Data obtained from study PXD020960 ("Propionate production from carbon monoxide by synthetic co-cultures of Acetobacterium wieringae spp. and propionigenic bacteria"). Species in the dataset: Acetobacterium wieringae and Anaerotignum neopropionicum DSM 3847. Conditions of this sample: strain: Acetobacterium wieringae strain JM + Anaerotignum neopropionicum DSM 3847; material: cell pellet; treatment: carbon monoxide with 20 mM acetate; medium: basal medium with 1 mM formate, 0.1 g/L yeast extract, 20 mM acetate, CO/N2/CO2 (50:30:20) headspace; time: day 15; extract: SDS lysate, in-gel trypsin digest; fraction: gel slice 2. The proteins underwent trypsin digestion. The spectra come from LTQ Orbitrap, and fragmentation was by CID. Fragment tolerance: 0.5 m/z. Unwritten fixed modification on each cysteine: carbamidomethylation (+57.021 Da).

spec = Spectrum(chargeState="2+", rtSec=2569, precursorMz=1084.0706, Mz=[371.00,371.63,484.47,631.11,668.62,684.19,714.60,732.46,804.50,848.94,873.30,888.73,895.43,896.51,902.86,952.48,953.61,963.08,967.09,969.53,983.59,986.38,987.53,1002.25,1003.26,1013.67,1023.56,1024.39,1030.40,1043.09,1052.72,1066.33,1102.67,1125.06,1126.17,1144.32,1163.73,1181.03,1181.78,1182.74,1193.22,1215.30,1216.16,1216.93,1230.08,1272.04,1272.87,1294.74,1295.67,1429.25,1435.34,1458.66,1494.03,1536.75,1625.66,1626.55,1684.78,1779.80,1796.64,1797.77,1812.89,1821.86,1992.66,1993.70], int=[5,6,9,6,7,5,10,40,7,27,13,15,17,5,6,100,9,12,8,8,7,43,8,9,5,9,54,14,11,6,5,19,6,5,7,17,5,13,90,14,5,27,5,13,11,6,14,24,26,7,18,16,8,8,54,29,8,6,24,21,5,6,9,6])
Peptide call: IELDAPAYISAAGYTM(ox)LPVR
Probability: 0.90
Other candidates: none
Monoisotopic mass: 2166.1031 Da | Mass error: +10.9 ppm | Intensity explained: 68% | Backbone bonds with an ion: 12 of 19 | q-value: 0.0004 | Protein: Copper amine oxidase-like N-terminal domain-containing protein (CLNEO_01590, A0A136WHZ4) | Species: Anaerotignum neopropionicum
Explained peaks: 952.48 y8+; 1181.78 y11+; 1625.66 y15+; 1023.56 y9+; 986.38 b9+; 732.46 y6+; 1626.55 y15+ isotope; 1215.30 b12+; 848.94 y16++; 1796.64 b17+; 1294.74 y12+; 1797.77 b17+ isotope; 1144.32 b11+; 895.43 y7+; 1024.39 y9+ isotope; 1182.74 y11+ isotope; 873.30 b8+; 963.08 y18++; 953.61 y8+ isotope; 484.47 y4+; 987.53 b9+ isotope; 1536.75 b15+; 804.50 y15-H2O++; 631.11 y5+; 1779.80 b17-NH3+; 371.00 y3+; 1216.16 b12+ isotope; 896.51 y7+ isotope